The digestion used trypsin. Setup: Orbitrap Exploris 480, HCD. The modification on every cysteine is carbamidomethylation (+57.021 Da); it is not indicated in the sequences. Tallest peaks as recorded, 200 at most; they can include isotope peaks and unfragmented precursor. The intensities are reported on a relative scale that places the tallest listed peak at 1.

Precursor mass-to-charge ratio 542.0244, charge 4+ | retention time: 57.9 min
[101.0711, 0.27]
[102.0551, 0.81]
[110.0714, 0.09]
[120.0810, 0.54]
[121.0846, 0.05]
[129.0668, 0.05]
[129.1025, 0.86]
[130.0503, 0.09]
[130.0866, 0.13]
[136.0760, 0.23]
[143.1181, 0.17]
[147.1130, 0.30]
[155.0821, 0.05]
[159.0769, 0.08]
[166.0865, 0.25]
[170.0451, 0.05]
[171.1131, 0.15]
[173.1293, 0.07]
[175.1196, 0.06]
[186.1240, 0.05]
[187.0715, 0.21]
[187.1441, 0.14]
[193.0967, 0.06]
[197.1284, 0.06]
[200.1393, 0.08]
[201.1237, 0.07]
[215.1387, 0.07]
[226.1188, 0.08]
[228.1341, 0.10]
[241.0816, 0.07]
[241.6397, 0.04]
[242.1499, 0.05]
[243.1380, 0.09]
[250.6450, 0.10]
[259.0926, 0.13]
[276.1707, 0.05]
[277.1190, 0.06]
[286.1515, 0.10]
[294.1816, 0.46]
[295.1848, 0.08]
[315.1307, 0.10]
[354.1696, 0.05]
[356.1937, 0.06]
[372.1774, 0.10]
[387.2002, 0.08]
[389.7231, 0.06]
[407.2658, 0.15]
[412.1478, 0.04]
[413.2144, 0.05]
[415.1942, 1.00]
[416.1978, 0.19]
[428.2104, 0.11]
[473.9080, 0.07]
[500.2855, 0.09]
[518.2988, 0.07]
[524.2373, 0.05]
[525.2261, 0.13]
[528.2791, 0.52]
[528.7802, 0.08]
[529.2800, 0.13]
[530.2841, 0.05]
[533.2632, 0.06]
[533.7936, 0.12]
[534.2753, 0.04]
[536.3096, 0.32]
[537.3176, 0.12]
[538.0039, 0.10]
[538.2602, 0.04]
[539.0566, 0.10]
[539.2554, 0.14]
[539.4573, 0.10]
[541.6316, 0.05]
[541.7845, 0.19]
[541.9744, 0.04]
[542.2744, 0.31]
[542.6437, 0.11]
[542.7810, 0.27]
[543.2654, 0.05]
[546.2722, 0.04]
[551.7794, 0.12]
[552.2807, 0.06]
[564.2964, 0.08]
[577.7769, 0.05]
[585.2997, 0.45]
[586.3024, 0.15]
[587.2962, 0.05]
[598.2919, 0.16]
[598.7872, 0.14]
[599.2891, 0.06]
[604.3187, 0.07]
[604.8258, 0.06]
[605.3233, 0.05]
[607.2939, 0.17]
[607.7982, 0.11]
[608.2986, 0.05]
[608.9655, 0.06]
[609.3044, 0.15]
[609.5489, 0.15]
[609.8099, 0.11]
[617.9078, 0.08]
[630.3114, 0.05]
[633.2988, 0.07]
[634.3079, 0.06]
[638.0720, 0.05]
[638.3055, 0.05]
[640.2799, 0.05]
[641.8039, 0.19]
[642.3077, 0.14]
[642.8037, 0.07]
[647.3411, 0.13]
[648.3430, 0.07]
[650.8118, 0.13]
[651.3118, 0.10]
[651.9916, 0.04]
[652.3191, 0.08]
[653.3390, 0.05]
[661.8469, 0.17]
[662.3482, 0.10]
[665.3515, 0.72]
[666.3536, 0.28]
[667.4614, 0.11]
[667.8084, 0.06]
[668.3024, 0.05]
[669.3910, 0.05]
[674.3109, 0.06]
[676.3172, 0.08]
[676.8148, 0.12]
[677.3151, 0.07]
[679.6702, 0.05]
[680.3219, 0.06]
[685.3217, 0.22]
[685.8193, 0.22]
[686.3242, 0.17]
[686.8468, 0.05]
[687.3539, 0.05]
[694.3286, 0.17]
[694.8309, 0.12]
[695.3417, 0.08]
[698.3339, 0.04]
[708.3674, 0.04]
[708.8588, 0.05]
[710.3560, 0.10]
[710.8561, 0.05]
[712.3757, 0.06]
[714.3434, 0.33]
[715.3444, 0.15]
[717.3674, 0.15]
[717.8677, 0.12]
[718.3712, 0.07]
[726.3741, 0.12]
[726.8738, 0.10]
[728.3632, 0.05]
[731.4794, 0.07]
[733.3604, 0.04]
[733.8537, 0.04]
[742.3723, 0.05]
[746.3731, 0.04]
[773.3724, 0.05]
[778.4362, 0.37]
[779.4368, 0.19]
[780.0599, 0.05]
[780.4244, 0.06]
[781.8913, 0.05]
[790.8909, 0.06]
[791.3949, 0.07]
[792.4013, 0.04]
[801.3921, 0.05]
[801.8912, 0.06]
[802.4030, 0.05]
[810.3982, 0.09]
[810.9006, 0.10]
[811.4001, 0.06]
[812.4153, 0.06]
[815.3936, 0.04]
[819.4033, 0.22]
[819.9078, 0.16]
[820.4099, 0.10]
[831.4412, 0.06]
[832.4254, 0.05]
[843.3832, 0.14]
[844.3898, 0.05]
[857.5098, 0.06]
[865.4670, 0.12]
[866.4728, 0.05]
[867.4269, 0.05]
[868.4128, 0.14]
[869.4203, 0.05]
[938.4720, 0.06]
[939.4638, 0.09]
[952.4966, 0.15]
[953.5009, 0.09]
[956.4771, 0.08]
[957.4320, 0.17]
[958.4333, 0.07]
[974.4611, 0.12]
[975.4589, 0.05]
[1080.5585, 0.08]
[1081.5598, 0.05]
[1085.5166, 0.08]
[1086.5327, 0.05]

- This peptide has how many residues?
  Peptide length = 18 residues.

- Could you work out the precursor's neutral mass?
  By the relation M = (m/z − 1.00728) × 4, M is 2164.068 Da.

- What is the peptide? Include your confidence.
  REEIGEENKQSSLEEIFK
How sure: firm, 99%

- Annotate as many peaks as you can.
  y1: 147.1130
y2: 294.1816
y3: 407.2658
y4: 536.3096
y5: 665.3515
y6: 778.4362
y6++: 389.7231
y7: 865.4670
y8: 952.4966
y9: 1080.5585
y11++: 661.8469
y12++: 726.3741
y13++: 790.8909
y14++: 819.4033
b2: 286.1515
b3: 415.1942
b4: 528.2791
b5: 585.2997
b6: 714.3434
b7: 843.3832
b8: 957.4320
b9: 1085.5166
b10++: 607.2939
b11++: 650.8118
b12++: 694.3286
b14++: 815.3936
y1-H2O: 129.1025
y1-NH3: 130.0866
y2-H2O: 276.1707
y4-H2O: 518.2988
y5-H2O: 647.3411
y11-NH3++: 653.3390
y12-H2O++: 717.3674
y13-H2O++: 781.8913
y14-H2O++: 810.3982
y15-NH3++: 867.4269
b10-H2O++: 598.2919
b11-H2O++: 641.8039
b12-H2O++: 685.3217
a3: 387.2002
a4: 500.2855
internal IG-CO: 143.1181
internal GE-CO: 159.0769
internal IG: 171.1131
internal SL-CO: 173.1293
internal GE: 187.0715
internal SL: 201.1237
internal EE-H2O: 241.0816
internal EE: 259.0926
internal EEI: 372.1774
imm Q: 101.0711
imm E: 102.0551
imm F: 120.0810
imm F isotope: 121.0846
y2 isotope: 295.1848
b3 isotope: 416.1978
b4 isotope: 529.2800
b4 2nd isotope: 530.2841
y4 isotope: 537.3176
b5 isotope: 586.3024
b10++ isotope: 607.7982
b10++ 2nd isotope: 608.2986
b11-H2O++ isotope: 642.3077
b11-H2O++ 2nd isotope: 642.8037
y5-H2O isotope: 648.3430
b11++ isotope: 651.3118
y11++ isotope: 662.3482
y5 isotope: 666.3536
b12-H2O++ isotope: 685.8193
b12-H2O++ 2nd isotope: 686.3242
b12++ isotope: 694.8309
b6 isotope: 715.3444
y12-H2O++ isotope: 717.8677
y12-H2O++ 2nd isotope: 718.3712
y12++ isotope: 726.8738
y6 isotope: 779.4368
y13++ isotope: 791.3949
y14-H2O++ isotope: 810.9006
y14-H2O++ 2nd isotope: 811.4001
y14++ isotope: 819.9078
y14++ 2nd isotope: 820.4099
b7 isotope: 844.3898
y7 isotope: 866.4728
y8 isotope: 953.5009
b8 isotope: 958.4333
y9 isotope: 1081.5598

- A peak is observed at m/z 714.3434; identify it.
  The signal at m/z 714.3434 is annotated b6: the first 6 residues (REEIGE), charge 1+.

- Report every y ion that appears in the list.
  y1, y2, y3, y4, y5, y6, y7, y8, y9, y11, y12, y13 and y14.